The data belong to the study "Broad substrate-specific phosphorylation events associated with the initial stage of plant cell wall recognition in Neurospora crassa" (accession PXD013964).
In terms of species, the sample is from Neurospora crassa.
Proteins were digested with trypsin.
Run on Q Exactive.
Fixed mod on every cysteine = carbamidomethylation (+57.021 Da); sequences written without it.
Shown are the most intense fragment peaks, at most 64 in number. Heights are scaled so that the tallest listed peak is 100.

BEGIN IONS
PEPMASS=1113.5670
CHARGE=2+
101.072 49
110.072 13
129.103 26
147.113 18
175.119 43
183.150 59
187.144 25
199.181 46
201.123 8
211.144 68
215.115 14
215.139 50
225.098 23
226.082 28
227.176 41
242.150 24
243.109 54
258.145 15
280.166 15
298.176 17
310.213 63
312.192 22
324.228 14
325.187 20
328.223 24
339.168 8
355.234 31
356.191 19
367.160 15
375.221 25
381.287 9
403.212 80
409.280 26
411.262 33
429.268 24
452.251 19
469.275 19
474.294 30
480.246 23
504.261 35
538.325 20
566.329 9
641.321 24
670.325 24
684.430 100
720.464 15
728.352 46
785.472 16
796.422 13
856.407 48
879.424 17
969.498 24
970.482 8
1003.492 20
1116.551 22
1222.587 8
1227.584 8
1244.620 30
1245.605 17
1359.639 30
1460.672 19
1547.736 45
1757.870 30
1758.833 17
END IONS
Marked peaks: 175.119 y1, 403.212 y3, 504.261 y4, 641.321 y5, 728.352 y6, 856.407 y7, 969.498 y8, 1116.551 y9, 1244.620 y10, 1359.639 y11, 1460.672 y12, 1547.736 y13, 1757.870 y15, 879.424 y15²⁺, 227.176 b2, 355.234 b3, 469.275 b4, 566.329 b5, 1227.584 y10-NH3, 452.251 b4-NH3, 199.181 a2, 280.166 int PIS-H2O, 298.176 int PIS, 325.187 int NPI, 356.191 int LQN, 101.072 immonium Q, 110.072 immonium H
Peptide candidates:
1) ILQNPISTDQFIQSHTPMR 0.99
Mods: none
Theoretical neutral mass: 2225.1263 Da
Matched intensity: 45%
Taxon: Neurospora crassa
Neutral mass: 2225.119 Da
Order taken from the database: P17-M18